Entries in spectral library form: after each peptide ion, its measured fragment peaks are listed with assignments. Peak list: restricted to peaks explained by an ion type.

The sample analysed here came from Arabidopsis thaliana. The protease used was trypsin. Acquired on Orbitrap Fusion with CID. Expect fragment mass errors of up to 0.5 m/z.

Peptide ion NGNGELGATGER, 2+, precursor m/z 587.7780
175.14: 0.03 <y1>
361.27: 0.05 <y3>
472.30: 0.04 <b5>
530.72: 0.09 <y11²⁺>
533.25: 0.08 <y5>
579.06: 1.00 <parent-H2O²⁺>
703.36: 0.16 <y7>
832.46: 0.05 <y8>
889.54: 0.19 <y9>
890.48: 0.05 <y9+i>
1000.62: 0.08 <b11>
Probability: 99%

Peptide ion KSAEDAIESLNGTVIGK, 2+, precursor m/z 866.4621
317.28: 0.26 <y3>
416.07: 0.38 <b4 or y4>
531.20: 0.37 <b5>
715.17: 0.43 <b7>
857.40: 0.36 <parent-H2O²⁺>
888.46: 0.36 <y9>
1017.50: 0.26 <y10>
1201.67: 1.00 <y12>
1316.88: 0.30 <y13>
1317.89: 0.31 <y13+i>
1415.77: 0.57 <b14>
1528.85: 0.35 <b15>
Probability: 99%